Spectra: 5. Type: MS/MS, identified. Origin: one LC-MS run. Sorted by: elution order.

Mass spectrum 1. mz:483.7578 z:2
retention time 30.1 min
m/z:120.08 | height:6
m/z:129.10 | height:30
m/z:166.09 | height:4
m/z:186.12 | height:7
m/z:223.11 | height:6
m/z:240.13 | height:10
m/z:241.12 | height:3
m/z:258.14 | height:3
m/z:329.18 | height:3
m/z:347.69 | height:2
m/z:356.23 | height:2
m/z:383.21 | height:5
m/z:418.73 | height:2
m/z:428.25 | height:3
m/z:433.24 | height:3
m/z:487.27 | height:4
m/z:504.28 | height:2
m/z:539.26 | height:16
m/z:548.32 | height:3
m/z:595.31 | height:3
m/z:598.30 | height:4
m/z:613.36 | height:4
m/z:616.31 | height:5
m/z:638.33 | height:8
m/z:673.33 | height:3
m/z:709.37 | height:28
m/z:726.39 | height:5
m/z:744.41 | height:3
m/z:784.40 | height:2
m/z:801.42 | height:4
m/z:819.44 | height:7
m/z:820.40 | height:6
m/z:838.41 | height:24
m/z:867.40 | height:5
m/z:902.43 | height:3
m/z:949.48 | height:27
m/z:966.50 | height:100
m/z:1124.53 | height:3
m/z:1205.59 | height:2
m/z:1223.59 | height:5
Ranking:
- KEAVGKMGF (99%)
Matched intensity: 66%; Backbone bonds with an ion: 7 of 8
Peak annotations: 166.09 y1, 223.11 y2, 539.26 y5, 638.33 y6, 709.37 y7, 838.41 y8, 258.14 b2, 329.18 b3, 428.25 b4, 613.36 b6, 744.41 b7, 801.42 b8, 820.40 y8-H2O, 240.13 b2-H2O, 241.12 b2-NH3, 726.39 b7-H2O, 784.40 b8-NH3, 966.50 precursor, 356.23 int(AVGK), 120.08 imm(F)

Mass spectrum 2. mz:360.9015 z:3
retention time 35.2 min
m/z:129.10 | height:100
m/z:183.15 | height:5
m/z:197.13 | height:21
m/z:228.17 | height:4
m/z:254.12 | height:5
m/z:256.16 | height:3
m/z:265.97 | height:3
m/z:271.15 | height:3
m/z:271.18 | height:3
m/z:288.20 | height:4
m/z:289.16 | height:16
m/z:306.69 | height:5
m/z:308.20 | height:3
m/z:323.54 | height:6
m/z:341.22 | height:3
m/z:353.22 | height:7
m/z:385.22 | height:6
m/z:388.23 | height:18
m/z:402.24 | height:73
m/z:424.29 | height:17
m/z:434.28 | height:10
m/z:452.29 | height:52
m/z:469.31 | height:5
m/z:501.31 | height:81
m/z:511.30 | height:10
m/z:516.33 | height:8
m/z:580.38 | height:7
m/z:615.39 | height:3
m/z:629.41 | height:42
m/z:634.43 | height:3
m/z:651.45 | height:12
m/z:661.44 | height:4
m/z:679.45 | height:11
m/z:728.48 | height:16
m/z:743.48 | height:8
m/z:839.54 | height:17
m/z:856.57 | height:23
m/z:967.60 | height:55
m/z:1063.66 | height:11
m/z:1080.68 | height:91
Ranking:
- [-17.0265]-QLKVKVNRL (99%)
Matched intensity: 66%; Backbone bonds with an ion: 6 of 8
Peak annotations: 288.20 y2, 402.24 y3, 501.31 y4, 629.41 y5, 728.48 y6, 856.57 y7, 353.22 b3, 452.29 b4, 580.38 b5, 679.45 b6, 271.18 y2-NH3, 385.22 y3-NH3, 306.69 y5-NH3²⁺, 839.54 y7-NH3, 434.28 b4-H2O, 661.44 b6-H2O, 197.13 a2, 424.29 a4, 651.45 a6, 1080.68 precursor, 228.17 int(KV), 271.15 int(NR)

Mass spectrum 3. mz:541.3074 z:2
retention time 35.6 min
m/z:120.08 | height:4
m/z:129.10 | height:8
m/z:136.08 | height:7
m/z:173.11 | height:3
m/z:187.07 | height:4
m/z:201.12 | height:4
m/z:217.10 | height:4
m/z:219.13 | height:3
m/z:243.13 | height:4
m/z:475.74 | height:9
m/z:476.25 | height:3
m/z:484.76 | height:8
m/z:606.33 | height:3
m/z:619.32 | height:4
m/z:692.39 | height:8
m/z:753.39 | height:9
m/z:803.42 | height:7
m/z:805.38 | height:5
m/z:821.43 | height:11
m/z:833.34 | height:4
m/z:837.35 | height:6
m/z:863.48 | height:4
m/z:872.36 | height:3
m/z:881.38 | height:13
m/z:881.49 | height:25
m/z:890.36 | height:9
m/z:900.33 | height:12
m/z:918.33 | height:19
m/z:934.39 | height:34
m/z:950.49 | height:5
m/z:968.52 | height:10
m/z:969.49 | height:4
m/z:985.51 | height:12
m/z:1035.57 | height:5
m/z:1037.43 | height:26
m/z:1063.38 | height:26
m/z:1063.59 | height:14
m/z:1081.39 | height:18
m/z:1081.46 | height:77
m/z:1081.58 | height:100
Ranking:
- LSKFKMQSL (90%)
Matched intensity: 14%; Backbone bonds with an ion: 5 of 8
Peak annotations: 219.13 y2, 606.33 y5, 753.39 y6, 881.49 y7, 968.52 y8, 484.76 y8²⁺, 201.12 b2, 863.48 b7, 476.25 y8-NH3²⁺, 120.08 imm(F)

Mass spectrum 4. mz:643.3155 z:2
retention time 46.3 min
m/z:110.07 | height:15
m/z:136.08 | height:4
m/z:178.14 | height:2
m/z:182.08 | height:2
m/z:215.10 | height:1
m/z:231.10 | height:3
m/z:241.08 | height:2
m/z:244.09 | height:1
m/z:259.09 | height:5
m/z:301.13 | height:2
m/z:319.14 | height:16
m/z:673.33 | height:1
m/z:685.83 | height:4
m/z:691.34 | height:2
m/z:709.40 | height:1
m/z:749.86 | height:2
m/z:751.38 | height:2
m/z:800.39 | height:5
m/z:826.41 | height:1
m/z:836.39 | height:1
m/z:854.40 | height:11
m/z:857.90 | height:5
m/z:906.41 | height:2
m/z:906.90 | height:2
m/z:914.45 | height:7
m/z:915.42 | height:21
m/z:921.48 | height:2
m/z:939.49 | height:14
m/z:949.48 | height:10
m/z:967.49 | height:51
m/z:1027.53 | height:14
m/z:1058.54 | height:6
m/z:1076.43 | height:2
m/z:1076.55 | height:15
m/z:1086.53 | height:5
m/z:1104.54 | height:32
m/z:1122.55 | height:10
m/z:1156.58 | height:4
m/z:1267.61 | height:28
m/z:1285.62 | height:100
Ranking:
- EEIYRYIHY (99%)
Matched intensity: 77%; Backbone bonds with an ion: 8 of 8
Peak annotations: 182.08 y1, 319.14 y2, 751.38 y5, 914.45 y6, 1027.53 y7, 1156.58 y8, 259.09 b2, 691.34 b5, 854.40 b6, 967.49 b7, 1104.54 b8, 301.13 y2-H2O, 241.08 b2-H2O, 673.33 b5-H2O, 836.39 b6-H2O, 949.48 b7-H2O, 1086.53 b8-H2O, 231.10 a2, 826.41 a6, 939.49 a7, 1076.55 a8, 1285.62 precursor, 110.07 imm(H), 136.08 imm(Y)

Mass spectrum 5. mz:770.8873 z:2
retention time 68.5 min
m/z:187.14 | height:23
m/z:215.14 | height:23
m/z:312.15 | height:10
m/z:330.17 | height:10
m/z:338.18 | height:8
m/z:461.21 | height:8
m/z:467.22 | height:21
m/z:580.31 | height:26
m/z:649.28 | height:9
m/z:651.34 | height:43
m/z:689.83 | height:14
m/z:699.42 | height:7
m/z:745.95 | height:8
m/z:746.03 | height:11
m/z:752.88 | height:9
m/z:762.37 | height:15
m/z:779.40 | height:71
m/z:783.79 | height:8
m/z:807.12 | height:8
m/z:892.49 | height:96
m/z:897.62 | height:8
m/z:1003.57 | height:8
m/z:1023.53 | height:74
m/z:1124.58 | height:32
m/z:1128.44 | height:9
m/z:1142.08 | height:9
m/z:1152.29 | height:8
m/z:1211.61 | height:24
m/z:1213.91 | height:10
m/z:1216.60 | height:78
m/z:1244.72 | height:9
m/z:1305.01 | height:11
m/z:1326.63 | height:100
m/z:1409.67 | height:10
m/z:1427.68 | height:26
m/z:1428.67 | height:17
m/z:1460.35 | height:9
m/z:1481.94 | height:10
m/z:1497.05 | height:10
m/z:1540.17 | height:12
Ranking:
- ITDSTMLQAIERY (99%)
Matched intensity: 69%; Backbone bonds with an ion: 11 of 12
Peak annotations: 338.18 y2, 467.22 y3, 580.31 y4, 651.34 y5, 779.40 y6, 892.49 y7, 1023.53 y8, 1124.58 y9, 1211.61 y10, 1326.63 y11, 1427.68 y12, 215.14 b2, 330.17 b3, 649.28 b6, 762.37 b7, 1409.67 y12-H2O, 312.15 b3-H2O, 187.14 a2

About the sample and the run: organism=Homo sapiens. The study asks whether proteasome-catalyzed peptide cis-splicing generates HLA class I-bound HIV-1 epitopes on infected cells. HLA-I peptides were immunoprecipitated from HIV-1-infected and uninfected human cell lines (C8166 T cells and CD4.221 single HLA allele transfectants) and sequenced de novo by LC-MS/MS to find spliced viral peptides. Sample conditions: strain: C8166; material: T cell line cells; treatment: HIV-1 IIIB infection; extract: HLA class I-bound peptides (W6/32 immunoprecipitation). No protease was used to prepare these peptides. The measurements were made on Orbitrap Fusion Lumos.